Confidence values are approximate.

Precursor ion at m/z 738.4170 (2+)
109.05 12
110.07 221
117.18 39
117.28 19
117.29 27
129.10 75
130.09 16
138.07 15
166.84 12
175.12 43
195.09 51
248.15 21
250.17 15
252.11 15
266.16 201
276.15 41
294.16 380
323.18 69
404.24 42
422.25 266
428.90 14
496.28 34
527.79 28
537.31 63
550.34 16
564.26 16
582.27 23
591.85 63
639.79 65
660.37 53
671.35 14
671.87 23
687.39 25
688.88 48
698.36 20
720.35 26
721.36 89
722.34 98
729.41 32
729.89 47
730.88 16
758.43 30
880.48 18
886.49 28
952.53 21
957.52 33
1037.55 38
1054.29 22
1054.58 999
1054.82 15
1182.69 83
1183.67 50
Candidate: VGHKPAQAHYLVR
Confidence: 99%
Molecular formula: C67H106N22O16
Theoretical neutral mass: 1474.8157 Da
Explained intensity: 78%
Backbone bonds with an ion: 10 of 12
From protein: Uncharacterized protein (DVU_1650, Q72BI6)
Residues: 152-164
Organism: Nitratidesulfovibrio vulgaris
Neutral mass: 1474.819 Da
Order not shown by the fragments: Y10-V12
Peak assignments: imm. H 110.07 | a2 129.10 | y1 175.12 | int. GH 195.09 | a3 266.16 | b3-H2O 276.15 | b3 294.16 | int. GHK 323.18 | b4-H2O 404.24 | b4 422.25 | y9^2 527.79 | y4 550.34 | y10^2 591.85 | y11^2 660.37 | y5 687.39 | y12^2 688.88 | parent-H2O^2 729.41 | parent-NH3^2 729.89 | y6 758.43 | y7 886.49 | y8 957.52 | y9-NH3 1037.55 | y9 1054.58 | y10 1182.69

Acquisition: Species listed for the study: Nitratidesulfovibrio vulgaris str. Hildenborough and Methanococcus maripaludis S2. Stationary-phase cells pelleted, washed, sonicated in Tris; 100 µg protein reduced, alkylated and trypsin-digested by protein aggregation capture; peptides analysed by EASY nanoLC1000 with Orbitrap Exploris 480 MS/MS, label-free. Recorded for this sample: material: whole cells; medium: CCMA medium, anaerobic, 37 °C; time: stationary phase. The proteins were cleaved with trypsin. Fragmentation by HCD; spectra measured on Orbitrap Exploris 480.